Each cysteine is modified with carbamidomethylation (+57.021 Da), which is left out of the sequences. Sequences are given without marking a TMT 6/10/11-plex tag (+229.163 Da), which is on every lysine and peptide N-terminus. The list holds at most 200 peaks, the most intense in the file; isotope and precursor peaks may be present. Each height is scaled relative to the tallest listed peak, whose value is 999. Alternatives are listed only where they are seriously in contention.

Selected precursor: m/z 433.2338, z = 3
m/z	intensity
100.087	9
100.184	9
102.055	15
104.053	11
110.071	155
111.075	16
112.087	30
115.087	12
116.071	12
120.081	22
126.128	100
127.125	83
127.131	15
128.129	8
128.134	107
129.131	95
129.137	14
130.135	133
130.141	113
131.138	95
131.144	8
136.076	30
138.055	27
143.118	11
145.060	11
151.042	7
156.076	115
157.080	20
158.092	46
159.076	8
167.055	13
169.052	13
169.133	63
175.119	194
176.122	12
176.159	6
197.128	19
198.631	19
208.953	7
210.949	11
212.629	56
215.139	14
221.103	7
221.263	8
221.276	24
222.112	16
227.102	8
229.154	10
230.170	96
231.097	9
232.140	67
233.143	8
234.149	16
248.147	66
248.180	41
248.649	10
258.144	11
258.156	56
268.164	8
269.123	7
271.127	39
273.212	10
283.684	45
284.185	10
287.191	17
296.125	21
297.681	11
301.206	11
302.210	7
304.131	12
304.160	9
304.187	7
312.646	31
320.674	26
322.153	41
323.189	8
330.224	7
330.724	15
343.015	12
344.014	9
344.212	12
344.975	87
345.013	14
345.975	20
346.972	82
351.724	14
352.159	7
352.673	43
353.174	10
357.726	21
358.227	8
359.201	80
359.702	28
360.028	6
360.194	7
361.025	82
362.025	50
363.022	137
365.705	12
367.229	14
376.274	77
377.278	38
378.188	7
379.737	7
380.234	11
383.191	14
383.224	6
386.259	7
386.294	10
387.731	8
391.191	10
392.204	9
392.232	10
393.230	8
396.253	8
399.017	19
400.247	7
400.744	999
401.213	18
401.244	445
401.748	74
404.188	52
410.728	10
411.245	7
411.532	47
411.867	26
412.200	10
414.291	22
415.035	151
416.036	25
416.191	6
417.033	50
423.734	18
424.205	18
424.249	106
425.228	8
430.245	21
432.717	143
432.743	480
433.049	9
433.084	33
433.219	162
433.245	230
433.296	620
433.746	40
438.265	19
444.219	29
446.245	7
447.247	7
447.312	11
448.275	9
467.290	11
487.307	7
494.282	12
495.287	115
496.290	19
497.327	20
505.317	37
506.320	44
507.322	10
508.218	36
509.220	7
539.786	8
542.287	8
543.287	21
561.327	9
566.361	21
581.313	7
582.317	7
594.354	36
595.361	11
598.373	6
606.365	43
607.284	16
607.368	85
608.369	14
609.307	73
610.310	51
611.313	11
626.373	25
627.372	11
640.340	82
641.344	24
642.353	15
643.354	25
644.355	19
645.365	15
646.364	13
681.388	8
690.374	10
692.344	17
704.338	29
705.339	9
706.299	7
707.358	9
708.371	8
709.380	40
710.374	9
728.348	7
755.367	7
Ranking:
#1 GHAVPVADM[+15.9949]R, probability 99%
Precursor error: -1.2 ppm | Explained intensity: 25% | Cleavages seen: 8 of 9 | Protein: Chemotaxis protein CheW (DQK91_14080, A0A6P1ZFH2) | Protein positions: 53-62 | Organism: Oceanidesulfovibrio marinus | Neutral mass: 1296.680 Da
Identified fragments: 175.119 [y1] | 322.153 [y2] | 508.218 [y4] | 607.284 [y5] | 704.338 [y6] | 352.673 [y6++] | 287.191 [b1] | 424.249 [b2] | 212.629 [b2++] | 495.287 [b3] | 248.147 [b3++] | 594.354 [b4] | 297.681 [b4++] | 158.092 [y1-NH3] | 258.156 [y2-CH4SO] | 444.219 [y4-CH4SO] | 543.287 [y5-CH4SO] | 320.674 [y6-CH4SO++] | 396.253 [a2] | 467.290 [a3] | 566.361 [a4] | 268.164 [internal-AVP] | 383.191 [internal-PVAD] | 104.053 [immonium M] | 110.071 [immonium H] | 112.087 [immonium R-NH3] | 230.170 [cleaved tag] | 126.128 [reporter] | 127.125 [reporter] | 127.131 [reporter] | 128.129 [reporter] | 128.134 [reporter] | 129.131 [reporter] | 129.137 [reporter] | 130.135 [reporter] | 130.141 [reporter] | 131.138 [reporter] | 131.144 [reporter] | 111.075 [immonium H M+1] | 176.122 [y1 M+1] | 248.649 [b3++ M+1] | 353.174 [y6++ M+1] | 496.290 [b3 M+1] | 509.220 [y4 M+1] | 595.361 [b4 M+1] | 705.339 [y6 M+1]
Probable co-eluting peptide: HAMADVHMR, 3+, precursor 432.89. Ions: 438.265 [b2] | 542.287 [y4] | 640.340 [b4] | 728.348 [y6] | 755.367 [b5]

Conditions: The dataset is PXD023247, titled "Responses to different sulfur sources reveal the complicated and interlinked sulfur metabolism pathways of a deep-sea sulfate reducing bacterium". The sample derives from Oceanidesulfovibrio marinus. Sample details: run type: fraction series; strain: CS1; material: cells. Protease: trypsin. Acquisition details: instrument Q Exactive Plus, fragmentation HCD.